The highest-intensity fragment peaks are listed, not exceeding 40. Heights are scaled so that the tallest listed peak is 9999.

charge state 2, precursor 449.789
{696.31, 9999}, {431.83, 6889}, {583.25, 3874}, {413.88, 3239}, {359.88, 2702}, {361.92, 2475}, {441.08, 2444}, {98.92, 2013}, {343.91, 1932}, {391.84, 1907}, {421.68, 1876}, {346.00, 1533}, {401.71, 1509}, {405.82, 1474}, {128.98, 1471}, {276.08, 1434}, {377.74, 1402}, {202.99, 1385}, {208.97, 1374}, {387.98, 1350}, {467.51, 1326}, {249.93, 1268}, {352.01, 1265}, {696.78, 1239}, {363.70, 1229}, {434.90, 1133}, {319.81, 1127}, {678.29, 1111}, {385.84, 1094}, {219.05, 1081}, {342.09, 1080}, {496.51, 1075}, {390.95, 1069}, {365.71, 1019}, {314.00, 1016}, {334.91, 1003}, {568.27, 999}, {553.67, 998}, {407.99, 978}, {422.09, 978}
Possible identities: {"KALAAAGLLA": 0.60}
Matched peaks: 202.99 [y2+], 583.25 [b7+], 678.29 [b8-H2O+], 696.31 [b8+]

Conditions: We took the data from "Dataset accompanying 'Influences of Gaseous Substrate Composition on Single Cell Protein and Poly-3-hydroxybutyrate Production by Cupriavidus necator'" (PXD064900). The material is from Cupriavidus necator H16. Sample details: strain: H16 (ATCC 17699); material: cell pellet; medium: defined minimal medium DSM 55 modified. The digestion used trypsin. For these measurements the instrument was Orbitrap Fusion Lumos. Fragment m/z values are accurate only to about 0.5.